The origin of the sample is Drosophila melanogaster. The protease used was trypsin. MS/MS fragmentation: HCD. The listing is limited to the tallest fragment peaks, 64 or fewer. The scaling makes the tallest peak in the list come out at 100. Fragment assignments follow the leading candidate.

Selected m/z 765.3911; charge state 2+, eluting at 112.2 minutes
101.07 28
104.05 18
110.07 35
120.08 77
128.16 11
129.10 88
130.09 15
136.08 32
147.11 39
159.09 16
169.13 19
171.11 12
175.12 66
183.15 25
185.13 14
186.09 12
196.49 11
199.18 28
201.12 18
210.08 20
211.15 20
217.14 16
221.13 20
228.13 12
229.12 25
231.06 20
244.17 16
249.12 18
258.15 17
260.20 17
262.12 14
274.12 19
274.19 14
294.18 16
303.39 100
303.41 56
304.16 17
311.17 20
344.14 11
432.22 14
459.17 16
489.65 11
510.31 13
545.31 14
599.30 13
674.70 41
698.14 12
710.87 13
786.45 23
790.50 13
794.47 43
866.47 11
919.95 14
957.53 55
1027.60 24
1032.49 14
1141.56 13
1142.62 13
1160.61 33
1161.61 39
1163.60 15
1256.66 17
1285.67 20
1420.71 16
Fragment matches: y_1 +R = 175.12 | y_2 +E = 304.16 | y_3 +Q = 432.22 | y_4 +I = 545.31 | y_6 +QL = 786.45 | y_8 +LQ = 1027.60 | y_9 +D = 1142.62 | y_10 +N = 1256.66 | b_2 +LC[+57.0215] = 274.12 | imm Q = 101.07
Peptide candidates:
1) LC[+57.0215]NDLQQLIQER - 90%
Modifications: carbamidomethylation on C2 | Molecular formula: C63H108N20O22S | Error: +0.6 ppm | Intensity explained: 15% | Protein: Syndapin, isoform C (Synd, A0A0B4KH28) | Species: Drosophila melanogaster | Observed mass: 1528.768 Da | Residues whose order the peaks leave open: L1-C2, L5-Q6, Q7-L8